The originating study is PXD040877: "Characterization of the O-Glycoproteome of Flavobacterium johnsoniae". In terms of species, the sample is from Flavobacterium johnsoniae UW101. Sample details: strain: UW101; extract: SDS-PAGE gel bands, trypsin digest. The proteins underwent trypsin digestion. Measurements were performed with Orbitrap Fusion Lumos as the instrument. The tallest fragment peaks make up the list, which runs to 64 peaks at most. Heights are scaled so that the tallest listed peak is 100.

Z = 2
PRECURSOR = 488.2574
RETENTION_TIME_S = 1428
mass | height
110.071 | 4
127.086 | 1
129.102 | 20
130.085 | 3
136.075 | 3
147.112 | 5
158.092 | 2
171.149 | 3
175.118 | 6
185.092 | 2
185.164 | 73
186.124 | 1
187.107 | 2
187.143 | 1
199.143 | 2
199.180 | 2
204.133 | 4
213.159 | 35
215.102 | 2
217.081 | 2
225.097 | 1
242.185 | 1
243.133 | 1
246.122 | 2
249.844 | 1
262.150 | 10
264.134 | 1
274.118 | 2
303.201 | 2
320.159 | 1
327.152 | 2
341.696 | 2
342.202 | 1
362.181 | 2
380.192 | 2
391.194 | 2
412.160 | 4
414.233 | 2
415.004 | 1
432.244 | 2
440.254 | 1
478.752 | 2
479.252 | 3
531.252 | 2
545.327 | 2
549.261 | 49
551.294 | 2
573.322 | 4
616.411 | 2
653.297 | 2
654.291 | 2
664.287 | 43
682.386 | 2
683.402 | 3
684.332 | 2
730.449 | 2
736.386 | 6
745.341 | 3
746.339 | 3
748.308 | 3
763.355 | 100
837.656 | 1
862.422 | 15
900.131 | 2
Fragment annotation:
175.118	y1 +R
262.150	y2 +S
391.194	y3 +E
549.261	y5 +GT
664.287	y6 +D
763.355	y7 +V
862.422	y8 +V
213.159	b2 +IV
158.092	y1-NH3
531.252	y5-H2O
745.341	y7-H2O
185.164	a2
479.252	precursor-H2O^2
171.149	internal VV-CO
187.107	internal VD-CO
199.143	internal VV
215.102	internal VD
217.081	internal ES
Proposed peptide: IVVDGTESR, 0.99
Modifications: none | Molecular formula: C40H70N12O16 | Theoretical neutral mass: 974.5033 Da | Matched intensity: 75% | Protein: Heavy metal efflux pump, CzcA family (Fjoh_4462, A5FBE9) | Taxon: Flavobacterium johnsoniae | Neutral mass: 974.500 Da | Order taken from the database: G5-T6
Probable co-eluting peptide: QYHIEVGK [z=2] - y1 147.112, y2 204.133, y3 303.201, y4 432.244, y5 545.327, y6 682.386